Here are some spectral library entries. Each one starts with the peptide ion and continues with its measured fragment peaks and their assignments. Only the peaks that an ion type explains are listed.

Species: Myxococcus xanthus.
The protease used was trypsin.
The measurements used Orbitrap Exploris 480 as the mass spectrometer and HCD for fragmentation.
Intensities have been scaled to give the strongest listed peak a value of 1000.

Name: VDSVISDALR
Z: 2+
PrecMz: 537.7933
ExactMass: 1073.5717
mzs: [284.124, 302.135, 359.240, 383.193, 401.206, 415.222, 474.265, 561.299, 674.383, 773.454, 860.483, 975.510]
intensities: [336, 255, 183, 151, 53, 46, 69, 625, 1000, 138, 543, 264]
label: ["b3-H2O", "b3", "y3", "b4-H2O", "b4", "internal-DSVI", "y4", "y5", "y6", "y7", "y8", "y9"]
Match confidence: 99%

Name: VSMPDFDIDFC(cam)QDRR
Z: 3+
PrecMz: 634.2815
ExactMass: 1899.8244
mzs: [331.220, 441.207, 528.569, 555.261, 612.781, 686.308, 743.823, 783.839, 792.346, 857.870, 881.402, 901.388]
intensities: [150, 186, 275, 168, 54, 351, 230, 57, 1000, 156, 71, 255]
label: ["y2", "y6(2+)", "y12(3+)", "y8(2+)", "y9(2+)", "y10(2+)", "y11(2+)", "y12-NH3(2+)", "y12(2+)", "y13(2+)", "y6", "y14(2+)"]
Match confidence: 99%

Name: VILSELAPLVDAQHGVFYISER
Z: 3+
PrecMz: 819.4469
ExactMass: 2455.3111
mzs: [312.155, 326.243, 330.166, 391.192, 411.222, 425.241, 443.250, 496.275, 524.311, 542.320, 667.342, 711.351, 760.873, 814.406, 857.433, 865.947, 892.961, 901.466, 958.009, 970.498, 1014.028, 1022.527, 1066.050, 1107.560, 1122.590, 1235.622, 1306.662, 1421.686, 1730.898]
intensities: [121, 97, 206, 92, 54, 76, 70, 82, 66, 67, 62, 70, 78, 105, 51, 1000, 47, 444, 211, 181, 48, 98, 312, 184, 236, 77, 108, 205, 146]
label: ["internal-LSE-H2O", "b3", "internal-LSE", "y3", "internal-ELAP", "internal-PLVD", "internal-ILSE", "internal-PLVDA", "b5-H2O", "b5", "y5", "y12(2+)", "y13(2+)", "y6", "y15-NH3(2+)", "y15(2+)", "y16-NH3(2+)", "y16(2+)", "y17(2+)", "y8", "y18-NH3(2+)", "y18(2+)", "y19(2+)", "y9", "y20(2+)", "y10", "y11", "y12", "y15"]
Match confidence: 99%

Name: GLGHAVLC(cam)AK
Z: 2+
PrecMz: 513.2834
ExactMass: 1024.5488
mzs: [266.124, 337.198, 365.193, 378.182, 399.718, 408.233, 428.230, 436.232, 484.771, 491.266, 535.301, 590.336, 648.384, 661.371, 798.436, 808.413, 855.450, 879.456]
intensities: [116, 386, 310, 317, 857, 210, 831, 225, 133, 350, 223, 438, 180, 1000, 169, 172, 386, 125]
label: ["internal-GHA", "a4", "b4", "y3", "y7(2+)", "a5", "y8(2+)", "b5", "y9(2+)", "y4", "b6", "y5", "b7", "y6", "y7", "b8", "y8", "b9"]
Match confidence: 99%